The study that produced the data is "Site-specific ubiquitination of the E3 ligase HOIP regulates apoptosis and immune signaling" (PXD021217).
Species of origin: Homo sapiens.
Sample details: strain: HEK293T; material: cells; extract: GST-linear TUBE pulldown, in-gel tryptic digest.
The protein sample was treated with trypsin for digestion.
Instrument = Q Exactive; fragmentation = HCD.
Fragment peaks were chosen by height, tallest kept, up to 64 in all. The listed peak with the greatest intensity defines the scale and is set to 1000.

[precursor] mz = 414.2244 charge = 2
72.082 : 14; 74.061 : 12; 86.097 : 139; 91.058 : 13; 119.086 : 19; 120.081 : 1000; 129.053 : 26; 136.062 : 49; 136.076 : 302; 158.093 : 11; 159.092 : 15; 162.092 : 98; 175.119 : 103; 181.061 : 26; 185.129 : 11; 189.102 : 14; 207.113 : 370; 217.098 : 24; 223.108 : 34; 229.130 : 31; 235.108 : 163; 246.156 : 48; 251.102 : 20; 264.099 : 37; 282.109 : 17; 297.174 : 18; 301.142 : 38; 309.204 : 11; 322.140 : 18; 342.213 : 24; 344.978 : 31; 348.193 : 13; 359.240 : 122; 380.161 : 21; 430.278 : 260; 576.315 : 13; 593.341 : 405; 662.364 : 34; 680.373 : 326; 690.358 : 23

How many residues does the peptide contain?
It has 7 residues.

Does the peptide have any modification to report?
Nope.

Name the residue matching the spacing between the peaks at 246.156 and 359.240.
The peaks are 113.084 apart, matching leucine or isoleucine (L/I) with residue mass 113.084.

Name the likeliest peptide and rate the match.
FSYALAR
Estimated probability: 99%

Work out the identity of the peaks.
imm(F) at 120.081 | y5 at 593.341 | a2 at 207.113 | y6 at 680.373 | imm(Y) at 136.076 | y4 at 430.278 | b2 at 235.108 | imm(L/I) at 86.097 | y3 at 359.240 | y1 at 175.119 | y2 at 246.156 | int(SY-CO) at 223.108 | y6-H2O at 662.364 | y2-NH3 at 229.130 | b2-H2O at 217.098 | y3-NH3 at 342.213 | b3-H2O at 380.161 | int(SY) at 251.102 | int(SYA) at 322.140 | y5++ at 297.174 | y5-NH3 at 576.315 | int(YAL) at 348.193 | y1-NH3 at 158.093 | int(AL) at 185.129

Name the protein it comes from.
E3 ubiquitin-protein ligase RNF31 (RNF31, Q96EP0), residues 876 to 882.

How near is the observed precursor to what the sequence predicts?
The calculated m/z comes out at 414.2241, for an error of +0.6 ppm.

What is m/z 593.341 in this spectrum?
The signal at m/z 593.341 is annotated y5: the last 5 residues (YALAR), charge 1+.

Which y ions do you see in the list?
y1, y2, y3, y4, y5 and y6.